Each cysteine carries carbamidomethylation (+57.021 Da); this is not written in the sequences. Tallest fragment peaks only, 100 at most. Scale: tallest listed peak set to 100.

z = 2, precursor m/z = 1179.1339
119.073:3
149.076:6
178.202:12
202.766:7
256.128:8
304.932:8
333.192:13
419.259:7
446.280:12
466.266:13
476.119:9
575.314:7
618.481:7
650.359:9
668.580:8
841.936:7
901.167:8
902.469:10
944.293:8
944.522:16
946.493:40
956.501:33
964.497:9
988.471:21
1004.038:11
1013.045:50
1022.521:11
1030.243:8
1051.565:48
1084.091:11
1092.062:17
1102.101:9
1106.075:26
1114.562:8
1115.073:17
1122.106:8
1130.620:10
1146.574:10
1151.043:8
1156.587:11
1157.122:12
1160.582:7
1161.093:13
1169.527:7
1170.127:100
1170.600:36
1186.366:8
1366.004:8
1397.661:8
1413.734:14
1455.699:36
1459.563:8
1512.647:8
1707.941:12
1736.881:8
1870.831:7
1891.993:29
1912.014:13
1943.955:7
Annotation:
m/z 333.19: y(2) +WK
m/z 446.28: y(3) +L
m/z 575.31: y(4) +E
m/z 944.52: y(8)
m/z 1707.94: y(15)
m/z 1891.99: y(17) +PS
m/z 1051.57: y(19)(2+) +PL
m/z 1102.10: y(20)(2+) +T
m/z 1130.62: y(21)(2+) +G
m/z 256.13: b(3) +PGT
m/z 466.27: b(5) +PL
m/z 650.36: b(7) +PS
m/z 946.49: b(10) +PQA
m/z 1413.73: b(14)
m/z 1912.01: b(19)
m/z 956.50: b(19)(2+)
m/z 1013.05: b(20)(2+) +L
m/z 1106.08: b(21)(2+) +W
m/z 1122.11: y(21)-NH3(2+)
m/z 1004.04: b(20)-H2O(2+)
m/z 1170.13: precursor-H2O(2+)
m/z 1170.60: precursor-NH3(2+)
Candidate peptides:
* PGTPLPSPQAPRVDLQGAELWK | 99%
PTMs: none; Chemical formula: C107H169N29O31; Precursor error: -0.3 ppm; Residues whose order the peaks leave open: P4-L5, P6-S7, P8-A10, P11-D14, L15-A18

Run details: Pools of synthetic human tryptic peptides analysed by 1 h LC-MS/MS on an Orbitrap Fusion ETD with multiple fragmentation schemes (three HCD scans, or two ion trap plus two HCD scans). Experimental condition: run type: standard. Fragmentation: HCD. These are synthetic peptides, not a digest.